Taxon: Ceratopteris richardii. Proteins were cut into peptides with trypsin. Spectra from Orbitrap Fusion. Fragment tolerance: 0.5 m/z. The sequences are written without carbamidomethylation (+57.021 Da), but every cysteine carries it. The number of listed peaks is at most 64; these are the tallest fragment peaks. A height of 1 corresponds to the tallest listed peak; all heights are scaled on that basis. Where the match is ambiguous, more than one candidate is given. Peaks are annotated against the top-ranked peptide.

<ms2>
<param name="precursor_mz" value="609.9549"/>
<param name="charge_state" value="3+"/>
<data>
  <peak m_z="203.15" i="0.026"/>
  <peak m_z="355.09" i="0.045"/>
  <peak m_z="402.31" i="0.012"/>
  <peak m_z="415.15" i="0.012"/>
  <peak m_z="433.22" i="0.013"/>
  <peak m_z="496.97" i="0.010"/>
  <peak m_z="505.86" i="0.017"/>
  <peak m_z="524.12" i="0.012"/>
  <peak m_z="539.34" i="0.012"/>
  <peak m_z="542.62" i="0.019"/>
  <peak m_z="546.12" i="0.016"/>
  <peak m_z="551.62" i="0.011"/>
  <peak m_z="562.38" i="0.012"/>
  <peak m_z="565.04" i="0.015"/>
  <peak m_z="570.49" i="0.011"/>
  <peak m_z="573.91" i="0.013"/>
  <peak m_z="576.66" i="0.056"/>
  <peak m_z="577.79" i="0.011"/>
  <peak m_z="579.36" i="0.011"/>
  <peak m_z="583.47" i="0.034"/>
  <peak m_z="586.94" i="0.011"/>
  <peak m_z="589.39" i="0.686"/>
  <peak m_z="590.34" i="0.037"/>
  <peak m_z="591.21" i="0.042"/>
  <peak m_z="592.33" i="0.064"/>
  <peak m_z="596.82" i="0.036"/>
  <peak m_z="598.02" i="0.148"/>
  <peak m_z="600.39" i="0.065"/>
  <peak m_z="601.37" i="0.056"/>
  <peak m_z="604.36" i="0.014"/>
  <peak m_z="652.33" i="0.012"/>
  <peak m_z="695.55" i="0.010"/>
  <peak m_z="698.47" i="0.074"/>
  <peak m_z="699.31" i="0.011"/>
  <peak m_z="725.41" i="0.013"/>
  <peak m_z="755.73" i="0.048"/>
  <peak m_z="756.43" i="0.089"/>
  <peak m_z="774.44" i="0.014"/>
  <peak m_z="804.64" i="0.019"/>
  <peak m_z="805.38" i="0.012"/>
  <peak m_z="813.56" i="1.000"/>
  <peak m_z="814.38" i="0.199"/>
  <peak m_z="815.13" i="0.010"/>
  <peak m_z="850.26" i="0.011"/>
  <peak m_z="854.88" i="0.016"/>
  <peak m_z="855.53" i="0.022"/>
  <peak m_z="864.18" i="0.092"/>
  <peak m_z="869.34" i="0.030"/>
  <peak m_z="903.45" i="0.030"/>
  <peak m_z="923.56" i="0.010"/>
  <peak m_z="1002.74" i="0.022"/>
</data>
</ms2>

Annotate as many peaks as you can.
698.47  y13++
755.73  y14++ +D
813.56  y15++ +D
864.18  y16++ +T
203.15  b2 +TT
591.21  a5

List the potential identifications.
TTDDWNTAAEALHSPAK, 0.99

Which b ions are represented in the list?
b2.